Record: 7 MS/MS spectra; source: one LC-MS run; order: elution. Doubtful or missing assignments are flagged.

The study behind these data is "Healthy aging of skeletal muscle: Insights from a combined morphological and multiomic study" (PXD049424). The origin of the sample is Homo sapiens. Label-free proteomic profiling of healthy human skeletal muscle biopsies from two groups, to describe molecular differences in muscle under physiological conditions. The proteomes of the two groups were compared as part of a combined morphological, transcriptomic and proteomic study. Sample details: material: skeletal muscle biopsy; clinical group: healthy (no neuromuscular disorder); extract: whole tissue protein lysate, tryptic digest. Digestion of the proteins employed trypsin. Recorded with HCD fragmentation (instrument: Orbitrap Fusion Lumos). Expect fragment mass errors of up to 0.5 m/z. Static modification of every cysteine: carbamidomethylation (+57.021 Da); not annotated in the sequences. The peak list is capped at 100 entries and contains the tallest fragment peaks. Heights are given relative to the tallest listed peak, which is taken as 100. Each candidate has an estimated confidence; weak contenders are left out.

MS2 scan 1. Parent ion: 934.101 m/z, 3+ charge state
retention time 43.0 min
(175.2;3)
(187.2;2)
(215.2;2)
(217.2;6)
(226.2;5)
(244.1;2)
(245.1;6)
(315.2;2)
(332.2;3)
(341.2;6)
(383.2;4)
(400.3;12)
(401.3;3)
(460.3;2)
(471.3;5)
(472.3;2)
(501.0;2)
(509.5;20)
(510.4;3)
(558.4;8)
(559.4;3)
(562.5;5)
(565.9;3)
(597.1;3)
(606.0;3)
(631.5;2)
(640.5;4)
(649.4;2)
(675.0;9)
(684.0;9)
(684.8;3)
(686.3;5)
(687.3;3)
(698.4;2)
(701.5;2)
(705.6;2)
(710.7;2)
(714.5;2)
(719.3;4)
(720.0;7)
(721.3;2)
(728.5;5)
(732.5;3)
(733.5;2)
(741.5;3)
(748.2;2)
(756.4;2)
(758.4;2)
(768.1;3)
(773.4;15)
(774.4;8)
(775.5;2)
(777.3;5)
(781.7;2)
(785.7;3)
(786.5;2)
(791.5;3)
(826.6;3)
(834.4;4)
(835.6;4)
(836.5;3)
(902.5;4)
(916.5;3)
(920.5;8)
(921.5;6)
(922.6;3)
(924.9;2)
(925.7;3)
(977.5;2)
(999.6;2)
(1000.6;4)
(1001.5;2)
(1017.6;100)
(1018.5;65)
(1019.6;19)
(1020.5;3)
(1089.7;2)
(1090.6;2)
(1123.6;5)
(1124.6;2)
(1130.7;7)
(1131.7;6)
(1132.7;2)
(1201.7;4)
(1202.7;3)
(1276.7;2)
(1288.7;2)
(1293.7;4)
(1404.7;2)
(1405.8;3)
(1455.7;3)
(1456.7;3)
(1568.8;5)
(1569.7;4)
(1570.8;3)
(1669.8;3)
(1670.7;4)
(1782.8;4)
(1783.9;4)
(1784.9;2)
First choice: VDPQDGEGHLSSDSSSALPFSQSAPQR with an M+1 precursor - 0.90
PTMs: none
Theoretical neutral mass: 2798.2743 Da
Share of listed intensity explained: 57%
Taxon: Homo sapiens
Annotation: 175.2 is y1 +R | 400.3 is y3 +PQ | 471.3 is y4 +A | 558.4 is y5 +S | 686.3 is y6 +Q | 773.4 is y7 +S | 920.5 is y8 +F | 1017.6 is y9 +P | 509.5 is y9++ | 1130.7 is y10 +L | 1201.7 is y11 +A | 1288.7 is y12 +S | 215.2 is b2 +VD | 741.5 is b7 | 1669.8 is b17 | 1782.8 is b18 +L | 383.2 is y3-NH3 | 902.5 is y8-H2O | 999.6 is y9-H2O | 187.2 is a2 | 401.3 is y3 isotope | 472.3 is y4 isotope | 559.4 is y5 isotope | 687.3 is y6 isotope | 774.4 is y7 isotope | 921.5 is y8 isotope | 1018.5 is y9 isotope | 1131.7 is y10 isotope | 1202.7 is y11 isotope | 1783.9 is b18 isotope

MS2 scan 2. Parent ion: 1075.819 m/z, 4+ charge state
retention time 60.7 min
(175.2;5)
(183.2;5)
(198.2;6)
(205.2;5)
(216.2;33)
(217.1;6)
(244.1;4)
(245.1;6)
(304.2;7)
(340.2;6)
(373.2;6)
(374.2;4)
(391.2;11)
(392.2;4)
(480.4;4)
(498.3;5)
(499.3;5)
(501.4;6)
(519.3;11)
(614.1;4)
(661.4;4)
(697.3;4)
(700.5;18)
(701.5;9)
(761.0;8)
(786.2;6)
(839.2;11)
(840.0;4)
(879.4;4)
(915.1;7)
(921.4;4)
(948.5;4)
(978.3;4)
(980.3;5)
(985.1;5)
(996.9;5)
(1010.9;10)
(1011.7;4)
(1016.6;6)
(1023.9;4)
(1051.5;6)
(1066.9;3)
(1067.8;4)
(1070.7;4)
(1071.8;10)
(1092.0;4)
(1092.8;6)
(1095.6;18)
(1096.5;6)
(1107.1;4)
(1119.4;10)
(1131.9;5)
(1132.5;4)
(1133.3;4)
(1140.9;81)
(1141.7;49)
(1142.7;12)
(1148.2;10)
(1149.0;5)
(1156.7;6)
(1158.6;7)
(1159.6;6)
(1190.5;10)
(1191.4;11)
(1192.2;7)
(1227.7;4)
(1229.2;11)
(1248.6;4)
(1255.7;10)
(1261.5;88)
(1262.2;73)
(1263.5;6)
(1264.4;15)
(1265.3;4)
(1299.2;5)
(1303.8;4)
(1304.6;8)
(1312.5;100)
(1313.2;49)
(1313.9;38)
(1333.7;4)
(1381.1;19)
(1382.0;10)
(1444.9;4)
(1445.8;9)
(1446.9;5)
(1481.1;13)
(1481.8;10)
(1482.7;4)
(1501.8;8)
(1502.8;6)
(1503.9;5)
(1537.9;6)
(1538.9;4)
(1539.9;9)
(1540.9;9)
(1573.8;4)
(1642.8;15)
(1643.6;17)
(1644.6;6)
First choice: FGVSKPLESAPIIAEHPFVPPSAPTRPEVYHVSANAMSIR with an M+1 precursor - 0.55; else none of these - 0.45
Annotation: 175.2 is y1 +R | 948.5 is y9 | 1248.6 is y11 +YH | 1573.8 is y14 +PEV | 1092.0 is y20++ | 1140.9 is y21++ +P | 1190.5 is y22++ +V | 1312.5 is y24++ +PF | 1381.1 is y25++ +H | 1481.1 is y27++ +AE | 1642.8 is y30++ +PII | 1119.4 is y31+++ +A | 1148.2 is y32+++ +S | 1261.5 is y35+++ +PLE | 205.2 is b2 +FG | 304.2 is b3 +V | 391.2 is b4 +S | 519.3 is b5 +K | 1016.6 is b10 | 1539.9 is b15 | 839.2 is b16++ +H | 1010.9 is b19++ +PFV | 373.2 is b4-H2O | 501.4 is b5-H2O | 1095.6 is b11-H2O or y30+++ | 1540.9 is b15 isotope

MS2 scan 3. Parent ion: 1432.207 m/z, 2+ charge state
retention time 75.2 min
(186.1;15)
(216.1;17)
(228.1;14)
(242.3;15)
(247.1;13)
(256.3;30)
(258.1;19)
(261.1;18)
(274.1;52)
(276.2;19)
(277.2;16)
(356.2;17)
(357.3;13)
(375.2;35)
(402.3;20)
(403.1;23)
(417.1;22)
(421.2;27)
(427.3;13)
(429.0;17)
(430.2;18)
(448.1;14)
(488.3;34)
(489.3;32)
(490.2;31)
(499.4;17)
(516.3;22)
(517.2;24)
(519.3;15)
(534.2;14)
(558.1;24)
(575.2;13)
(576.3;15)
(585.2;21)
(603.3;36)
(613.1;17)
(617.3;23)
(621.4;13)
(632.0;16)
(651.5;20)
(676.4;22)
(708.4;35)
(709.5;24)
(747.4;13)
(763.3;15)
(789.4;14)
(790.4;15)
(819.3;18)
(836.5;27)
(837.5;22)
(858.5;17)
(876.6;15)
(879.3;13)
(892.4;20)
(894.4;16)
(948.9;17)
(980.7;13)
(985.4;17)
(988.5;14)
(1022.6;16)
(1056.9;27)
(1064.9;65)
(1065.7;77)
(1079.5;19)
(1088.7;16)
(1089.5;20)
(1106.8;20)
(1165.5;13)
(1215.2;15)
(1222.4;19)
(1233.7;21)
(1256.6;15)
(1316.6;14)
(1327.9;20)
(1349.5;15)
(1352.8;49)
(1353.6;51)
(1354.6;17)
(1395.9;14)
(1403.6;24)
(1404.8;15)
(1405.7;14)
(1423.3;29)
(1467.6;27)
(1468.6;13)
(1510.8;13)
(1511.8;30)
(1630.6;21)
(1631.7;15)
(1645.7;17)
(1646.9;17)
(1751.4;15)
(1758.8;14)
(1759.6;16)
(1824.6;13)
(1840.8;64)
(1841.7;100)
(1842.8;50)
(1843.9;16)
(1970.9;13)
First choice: SSVFLSWSKPIYDGGCEIQGYIVEK with an M+1 precursor - 0.55; else SSVFLSWSKPIYDGGCEIQ(+0.98)GYIVEK - 0.45
The extra dalton could be deamidation or an isotope peak.
Taxon: Homo sapiens
Annotation (first sequence): 276.2 is y2 +EK | 375.2 is y3 +V | 488.3 is y4 +I | 651.5 is y5 +Y | 708.4 is y6 +G | 836.5 is y7 +Q | 1352.8 is y12 | 1467.6 is y13 +D | 1630.6 is y14 +Y | 1840.8 is y16 +PI | 274.1 is b3 +SSV | 421.2 is b4 +F | 534.2 is b5 +L | 621.4 is b6 +S | 894.4 is b8 +WS | 1022.6 is b9 +K | 1510.8 is b13 | 258.1 is y2-H2O | 403.1 is b4-H2O | 516.3 is b5-H2O | 603.3 is b6-H2O | 789.4 is b7-H2O | 1353.6 is y12 isotope | 1468.6 is y13 isotope | 1631.7 is y14 isotope

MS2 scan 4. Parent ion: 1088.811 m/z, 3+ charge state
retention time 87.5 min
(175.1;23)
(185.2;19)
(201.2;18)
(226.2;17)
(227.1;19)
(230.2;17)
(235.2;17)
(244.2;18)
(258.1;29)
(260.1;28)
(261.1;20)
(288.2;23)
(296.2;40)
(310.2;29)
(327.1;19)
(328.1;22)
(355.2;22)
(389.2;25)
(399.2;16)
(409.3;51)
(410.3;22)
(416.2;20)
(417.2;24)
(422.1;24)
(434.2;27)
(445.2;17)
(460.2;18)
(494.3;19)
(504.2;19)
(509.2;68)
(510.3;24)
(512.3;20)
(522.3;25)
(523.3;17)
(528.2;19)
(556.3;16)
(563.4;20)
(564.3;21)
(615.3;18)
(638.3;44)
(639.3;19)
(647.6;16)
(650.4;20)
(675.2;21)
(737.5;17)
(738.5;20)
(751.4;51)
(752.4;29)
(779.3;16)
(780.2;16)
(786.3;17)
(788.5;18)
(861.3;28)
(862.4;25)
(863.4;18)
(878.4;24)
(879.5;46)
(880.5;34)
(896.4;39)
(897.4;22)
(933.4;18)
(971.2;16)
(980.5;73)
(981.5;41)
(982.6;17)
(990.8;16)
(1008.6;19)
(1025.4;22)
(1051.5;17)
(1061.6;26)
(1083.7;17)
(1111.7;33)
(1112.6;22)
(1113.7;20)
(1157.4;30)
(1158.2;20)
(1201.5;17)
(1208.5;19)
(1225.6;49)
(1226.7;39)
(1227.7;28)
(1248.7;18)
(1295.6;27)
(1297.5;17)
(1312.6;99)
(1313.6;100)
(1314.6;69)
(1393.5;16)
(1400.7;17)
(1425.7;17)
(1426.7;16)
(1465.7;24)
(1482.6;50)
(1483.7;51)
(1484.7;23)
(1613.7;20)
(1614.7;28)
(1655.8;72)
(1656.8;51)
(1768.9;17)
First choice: SSMQESFVEMSSSSFMGISNMTQLESSTSK - 0.99
PTMs: none
Theoretical neutral mass: 3263.3978 Da
Share of listed intensity explained: 40%
Taxon: Homo sapiens
Specificity: one end was not made by the enzyme
Annotation: 509.2 is y5 | 638.3 is y6 +E | 751.4 is y7 +L | 879.5 is y8 +Q | 980.5 is y9 +T | 556.3 is y10++ +M | 1225.6 is y11 +N | 1312.6 is y12 +S | 1425.7 is y13 +I | 1482.6 is y14 +G | 1613.7 is y15 +M | 175.1 is b2 +SS | 434.2 is b4 +MQ | 563.4 is b5 +E | 650.4 is b6 +S | 896.4 is b8 +FV | 1025.4 is b9 +E | 1295.6 is y12-NH3 | 416.2 is b4-H2O | 417.2 is b4-NH3 | 779.3 is b7-H2O | 878.4 is b8-H2O | 1248.7 is b23-H2O++ | 1111.7 is y10 or y21-H2O++ | 1465.7 is b27++ or y14-NH3 | 510.3 is y5 isotope | 639.3 is y6 isotope | 752.4 is y7 isotope | 897.4 is b8 isotope | 981.5 is y9 isotope | 1226.7 is y11 isotope | 1426.7 is y13 isotope | 1483.7 is y14 isotope

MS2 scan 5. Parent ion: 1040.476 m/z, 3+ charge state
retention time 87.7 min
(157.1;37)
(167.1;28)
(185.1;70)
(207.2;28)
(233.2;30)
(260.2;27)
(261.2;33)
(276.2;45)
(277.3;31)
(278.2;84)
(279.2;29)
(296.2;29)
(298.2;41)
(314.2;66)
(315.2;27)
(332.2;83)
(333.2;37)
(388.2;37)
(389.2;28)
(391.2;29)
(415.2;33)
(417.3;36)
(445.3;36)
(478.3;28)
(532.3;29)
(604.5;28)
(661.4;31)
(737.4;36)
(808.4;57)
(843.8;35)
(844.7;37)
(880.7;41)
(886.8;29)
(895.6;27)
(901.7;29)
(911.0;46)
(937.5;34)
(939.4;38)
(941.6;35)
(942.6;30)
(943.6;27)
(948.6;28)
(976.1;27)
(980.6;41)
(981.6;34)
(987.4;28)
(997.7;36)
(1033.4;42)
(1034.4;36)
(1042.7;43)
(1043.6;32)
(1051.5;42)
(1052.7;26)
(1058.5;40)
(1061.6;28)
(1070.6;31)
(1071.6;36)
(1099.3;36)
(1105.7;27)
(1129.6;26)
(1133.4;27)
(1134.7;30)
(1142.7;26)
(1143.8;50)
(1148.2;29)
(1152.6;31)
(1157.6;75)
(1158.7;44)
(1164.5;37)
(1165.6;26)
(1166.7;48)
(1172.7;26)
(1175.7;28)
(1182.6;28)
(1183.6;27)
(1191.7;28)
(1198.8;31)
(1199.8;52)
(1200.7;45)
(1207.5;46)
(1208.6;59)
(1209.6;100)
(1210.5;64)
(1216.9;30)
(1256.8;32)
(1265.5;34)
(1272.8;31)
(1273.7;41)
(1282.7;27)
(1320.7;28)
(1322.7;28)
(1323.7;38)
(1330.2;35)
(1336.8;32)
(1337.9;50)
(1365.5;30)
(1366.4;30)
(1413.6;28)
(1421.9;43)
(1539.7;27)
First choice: YPSSNPESPVVIFYSEIGSEEFSN(+0.98)FHR - 0.75; else YPSSNPESPVVIFYSEIGSEEFSNFHR(+0.98) - 0.05; else none of these - 0.20
The peaks do not settle the modification site.
Taxon: Homo sapiens
Annotation (first sequence): 661.4 is y5 | 808.4 is y6 +F | 937.5 is y7 +E | 1323.7 is y11 | 1539.7 is y13 +SE | 261.2 is b2 +YP | 1058.5 is b10 | 1157.6 is b11 +V | 1273.7 is b23++ | 532.3 is b5-NH3 | 233.2 is a2 | 1129.6 is y19++ or a11 | 1158.7 is b11 isotope

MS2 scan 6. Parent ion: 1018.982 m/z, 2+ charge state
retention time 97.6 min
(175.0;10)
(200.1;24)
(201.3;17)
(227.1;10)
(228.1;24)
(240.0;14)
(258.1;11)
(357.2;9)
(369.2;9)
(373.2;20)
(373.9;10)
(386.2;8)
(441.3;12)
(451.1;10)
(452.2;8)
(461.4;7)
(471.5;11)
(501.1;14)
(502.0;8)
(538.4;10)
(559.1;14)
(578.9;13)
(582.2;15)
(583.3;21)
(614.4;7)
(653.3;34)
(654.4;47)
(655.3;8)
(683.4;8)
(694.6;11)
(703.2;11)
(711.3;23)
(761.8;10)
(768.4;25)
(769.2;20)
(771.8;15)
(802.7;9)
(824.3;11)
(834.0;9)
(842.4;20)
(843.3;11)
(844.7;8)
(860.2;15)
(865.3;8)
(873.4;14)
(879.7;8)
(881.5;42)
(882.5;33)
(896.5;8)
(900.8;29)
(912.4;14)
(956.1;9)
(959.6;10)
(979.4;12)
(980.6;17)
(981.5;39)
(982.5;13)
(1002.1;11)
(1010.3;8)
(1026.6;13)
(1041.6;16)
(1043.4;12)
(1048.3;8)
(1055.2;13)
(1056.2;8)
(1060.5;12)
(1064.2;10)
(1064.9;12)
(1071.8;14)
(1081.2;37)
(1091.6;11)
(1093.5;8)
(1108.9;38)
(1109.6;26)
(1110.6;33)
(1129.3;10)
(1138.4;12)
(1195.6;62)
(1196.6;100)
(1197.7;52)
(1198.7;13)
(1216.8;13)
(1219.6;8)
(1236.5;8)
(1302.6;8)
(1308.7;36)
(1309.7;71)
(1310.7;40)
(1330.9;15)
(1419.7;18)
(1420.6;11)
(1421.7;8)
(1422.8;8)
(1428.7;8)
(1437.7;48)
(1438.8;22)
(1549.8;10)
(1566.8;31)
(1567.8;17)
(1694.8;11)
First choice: NLDQEQ(+0.98)LSQVLDAMFER - 0.70; else NLDQEQLSQ(+0.98)VLDAMFER - 0.15
The peaks do not settle the modification site.
Taxon: Homo sapiens
Annotation (first sequence): 175.0 is y1 +R | 653.3 is y5 | 768.4 is y6 +D | 881.5 is y7 +L | 980.6 is y8 +V | 1195.6 is y10 +SQ | 1308.7 is y11 +L | 1437.7 is y12 +Q(+0.98) | 1566.8 is y13 +E | 1694.8 is y14 +Q | 228.1 is b2 +NL | 842.4 is b7 | 896.5 is y15-H2O++ | 583.3 is b5-NH3 | 711.3 is b6-H2O | 912.4 is b8-NH3 | 200.1 is a2 | 582.2 is y4 or b5-H2O | 843.3 is b7 isotope | 1438.8 is y12 isotope | 1567.8 is y13 isotope

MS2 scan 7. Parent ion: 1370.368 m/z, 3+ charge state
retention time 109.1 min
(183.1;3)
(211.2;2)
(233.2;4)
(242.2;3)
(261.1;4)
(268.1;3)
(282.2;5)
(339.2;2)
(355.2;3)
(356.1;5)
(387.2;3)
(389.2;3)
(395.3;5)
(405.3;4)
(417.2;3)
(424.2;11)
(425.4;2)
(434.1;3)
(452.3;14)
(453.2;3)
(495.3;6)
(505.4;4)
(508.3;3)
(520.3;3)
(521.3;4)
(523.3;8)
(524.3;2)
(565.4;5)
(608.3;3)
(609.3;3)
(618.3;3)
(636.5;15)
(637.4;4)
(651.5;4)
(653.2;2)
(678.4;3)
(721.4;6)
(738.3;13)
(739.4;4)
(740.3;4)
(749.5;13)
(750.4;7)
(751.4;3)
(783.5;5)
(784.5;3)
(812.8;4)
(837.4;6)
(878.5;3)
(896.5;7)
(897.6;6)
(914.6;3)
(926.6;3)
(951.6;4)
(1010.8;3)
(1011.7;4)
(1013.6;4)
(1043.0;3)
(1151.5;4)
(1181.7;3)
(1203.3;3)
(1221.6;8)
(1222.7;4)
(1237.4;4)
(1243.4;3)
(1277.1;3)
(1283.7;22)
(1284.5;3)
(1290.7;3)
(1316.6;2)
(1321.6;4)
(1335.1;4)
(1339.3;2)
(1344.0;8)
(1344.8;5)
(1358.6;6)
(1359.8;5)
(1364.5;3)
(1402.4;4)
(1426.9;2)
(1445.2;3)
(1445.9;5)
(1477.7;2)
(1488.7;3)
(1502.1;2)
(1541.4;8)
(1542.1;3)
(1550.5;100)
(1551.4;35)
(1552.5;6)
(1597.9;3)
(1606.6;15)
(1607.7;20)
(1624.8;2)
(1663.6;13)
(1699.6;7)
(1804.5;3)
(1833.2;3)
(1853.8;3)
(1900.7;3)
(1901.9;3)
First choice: FLPSGPIALLPLSDTLSSLVWSTSHEHAAELVSMDEEK with an M+2 precursor - 0.90
PTMs: none
Theoretical neutral mass: 4106.0558 Da
Share of listed intensity explained: 19%
Taxon: Homo sapiens
Annotation: 405.3 is y3 +EEK | 520.3 is y4 +D | 738.3 is y6 +SM | 837.4 is y7 +V | 1221.6 is y11 | 1358.6 is y12 +H | 1624.8 is y14 +HE | 783.5 is b8 | 896.5 is b9 +L | 1011.7 is b20++ | 387.2 is y3-H2O | 1607.7 is y14-NH3 | 233.2 is a2 | 1606.6 is y29++ or y14-H2O | 739.4 is y6 isotope | 784.5 is b8 isotope | 1222.7 is y11 isotope | 1359.8 is y12 isotope